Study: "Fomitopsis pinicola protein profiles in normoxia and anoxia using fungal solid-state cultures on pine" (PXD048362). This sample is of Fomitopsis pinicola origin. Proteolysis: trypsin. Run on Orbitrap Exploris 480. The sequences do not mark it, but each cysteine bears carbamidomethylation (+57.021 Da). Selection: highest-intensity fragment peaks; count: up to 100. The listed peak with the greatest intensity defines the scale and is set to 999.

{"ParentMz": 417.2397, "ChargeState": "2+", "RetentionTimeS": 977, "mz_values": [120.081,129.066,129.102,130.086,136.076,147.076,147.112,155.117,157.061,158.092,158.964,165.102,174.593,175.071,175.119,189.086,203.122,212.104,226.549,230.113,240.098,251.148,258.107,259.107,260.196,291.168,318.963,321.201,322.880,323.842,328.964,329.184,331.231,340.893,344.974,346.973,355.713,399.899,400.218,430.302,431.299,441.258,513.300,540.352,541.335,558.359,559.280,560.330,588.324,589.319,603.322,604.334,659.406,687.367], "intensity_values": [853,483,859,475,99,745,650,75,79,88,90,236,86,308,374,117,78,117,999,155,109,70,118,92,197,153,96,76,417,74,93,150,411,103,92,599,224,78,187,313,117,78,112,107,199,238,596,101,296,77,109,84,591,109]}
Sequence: SSTQVALK
ID confidence: very high
Matched intensity: 42%
Assignments: 129.102 y1-H2O; 130.086 y1-NH3; 147.076 a2; 147.112 y1; 157.061 b2-H2O; 175.071 b2; 258.107 b3-H2O; 260.196 y2; 321.201 y6-H2O^2+; 329.184 internal-TQV; 331.231 y3; 400.218 internal-TQVA; 430.302 y4; 541.335 y5-NH3; 558.359 y5; 659.406 y6; 687.367 b7